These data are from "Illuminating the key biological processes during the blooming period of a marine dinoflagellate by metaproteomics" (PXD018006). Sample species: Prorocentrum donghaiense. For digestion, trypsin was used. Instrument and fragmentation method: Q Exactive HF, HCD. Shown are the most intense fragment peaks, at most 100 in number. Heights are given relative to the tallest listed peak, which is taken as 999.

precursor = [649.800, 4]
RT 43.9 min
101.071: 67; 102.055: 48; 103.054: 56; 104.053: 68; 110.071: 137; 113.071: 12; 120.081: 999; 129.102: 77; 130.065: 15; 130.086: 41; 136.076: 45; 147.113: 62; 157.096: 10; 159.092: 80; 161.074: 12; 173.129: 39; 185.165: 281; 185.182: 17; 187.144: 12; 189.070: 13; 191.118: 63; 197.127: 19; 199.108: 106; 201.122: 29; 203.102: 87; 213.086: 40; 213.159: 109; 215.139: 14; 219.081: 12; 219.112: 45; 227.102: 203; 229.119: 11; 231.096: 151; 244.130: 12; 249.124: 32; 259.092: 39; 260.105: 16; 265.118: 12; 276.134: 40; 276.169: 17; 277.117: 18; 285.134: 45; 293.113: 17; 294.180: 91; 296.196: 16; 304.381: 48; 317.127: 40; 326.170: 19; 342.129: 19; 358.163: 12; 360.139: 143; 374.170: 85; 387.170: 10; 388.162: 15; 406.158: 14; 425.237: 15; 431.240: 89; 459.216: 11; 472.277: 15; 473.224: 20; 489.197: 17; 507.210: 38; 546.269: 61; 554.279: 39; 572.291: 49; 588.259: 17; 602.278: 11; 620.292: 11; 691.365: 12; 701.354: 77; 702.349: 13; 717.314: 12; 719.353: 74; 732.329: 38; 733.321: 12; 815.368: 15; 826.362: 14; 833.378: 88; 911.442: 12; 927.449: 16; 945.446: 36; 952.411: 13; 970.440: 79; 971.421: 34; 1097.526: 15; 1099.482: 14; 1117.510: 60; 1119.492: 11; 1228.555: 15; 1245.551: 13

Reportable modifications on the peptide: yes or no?
Modifications to report: none.

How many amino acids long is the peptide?
22 amino acid residues.

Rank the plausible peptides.
VLTEEFPEFAGMQFHTADDHFK, probability 99%

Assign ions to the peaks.
147.113 y1, 294.180 y2, 431.240 y3, 546.269 y4, 732.329 y6, 833.378 y7, 970.440 y8, 1117.510 y9, 1245.551 y10, 717.314 y12²⁺, 826.362 y14²⁺, 213.159 b2, 572.291 b5, 719.353 b6, 945.446 b8, 129.102 y1-H2O, 130.086 y1-NH3, 276.169 y2-H2O, 358.163 y6-NH3²⁺, 815.368 y7-H2O, 952.411 y8-H2O, 1099.482 y9-H2O, 1228.555 y10-NH3, 296.196 b3-H2O, 425.237 b4-H2O, 554.279 b5-H2O, 701.354 b6-H2O, 927.449 b8-H2O, 185.165 a2, 691.365 a6, 161.074 int GM-CO, 187.144 int LT-CO, 189.070 int GM, 191.118 int FA-CO, 197.127 int LT-H2O, 199.108 int PE-CO, 203.102 int TE-CO, 213.086 int TE-H2O, 215.139 int LT, 219.112 int FA, 227.102 int PE, 231.096 int TE, 249.124 int EF-CO, 259.092 int EE, 260.105 int MQ, 276.134 int QF, 277.117 int EF, 285.134 int FH, 317.127 int GMQ, 342.129 int TEE-H2O, 360.139 int TEE, 374.170 int EFP, 388.162 int AGMQ, 406.158 int EEF, 473.224 int LTEE, 507.210 int TEEF, 101.071 Imm-Q, 102.055 Imm-E, 104.053 Imm-M, 110.071 Imm-H, 120.081 Imm-F

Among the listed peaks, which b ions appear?
b2, b5, b6 and b8.

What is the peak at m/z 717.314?
m/z 717.314: y12²⁺, the last 12 residues (GMQFHTADDHFK), charge 2+.